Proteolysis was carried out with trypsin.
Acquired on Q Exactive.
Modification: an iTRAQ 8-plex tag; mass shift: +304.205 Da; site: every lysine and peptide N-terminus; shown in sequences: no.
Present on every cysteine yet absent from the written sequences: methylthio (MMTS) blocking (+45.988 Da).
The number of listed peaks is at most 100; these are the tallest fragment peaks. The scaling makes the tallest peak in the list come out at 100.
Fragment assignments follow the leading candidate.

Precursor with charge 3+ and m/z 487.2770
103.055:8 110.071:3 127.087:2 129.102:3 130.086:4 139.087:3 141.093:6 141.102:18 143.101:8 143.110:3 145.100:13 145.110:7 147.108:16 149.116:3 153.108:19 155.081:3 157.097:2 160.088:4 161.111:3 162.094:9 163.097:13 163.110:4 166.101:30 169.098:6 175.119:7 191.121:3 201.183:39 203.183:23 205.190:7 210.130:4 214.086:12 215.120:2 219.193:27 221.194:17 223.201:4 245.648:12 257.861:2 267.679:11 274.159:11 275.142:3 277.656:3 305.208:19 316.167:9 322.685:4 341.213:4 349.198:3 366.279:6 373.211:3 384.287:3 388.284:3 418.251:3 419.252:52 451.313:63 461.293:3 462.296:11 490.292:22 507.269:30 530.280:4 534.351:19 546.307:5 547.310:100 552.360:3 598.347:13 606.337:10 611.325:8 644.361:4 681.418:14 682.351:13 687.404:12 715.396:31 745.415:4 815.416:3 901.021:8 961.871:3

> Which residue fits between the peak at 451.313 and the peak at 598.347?
The difference is 147.034, which corresponds to methionine (M) with oxidation, residue mass 147.035.

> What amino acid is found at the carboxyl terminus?
Lysine, K.

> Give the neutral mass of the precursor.
Take the m/z, subtract 1.00728, multiply what remains by 3, and you get 1458.809 Da.

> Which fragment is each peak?
y1 +K 451.313
y2 +M(+15.99) 598.347
y3 +F 745.415
y3²⁺ 373.211
b1 +N 419.252
b2 +A 490.292
b3 +G 547.310
b4 +P 644.361
b5 +A 715.396
y2-CH4SO 534.351
y3-CH4SO 681.418
y3-CH4SO²⁺ 341.213
b3-NH3 530.280
a2 462.296
a5 687.404
intact tag 305.208

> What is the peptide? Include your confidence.
NAGPAFM(+15.99)K, high, 99%

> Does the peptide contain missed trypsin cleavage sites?
No.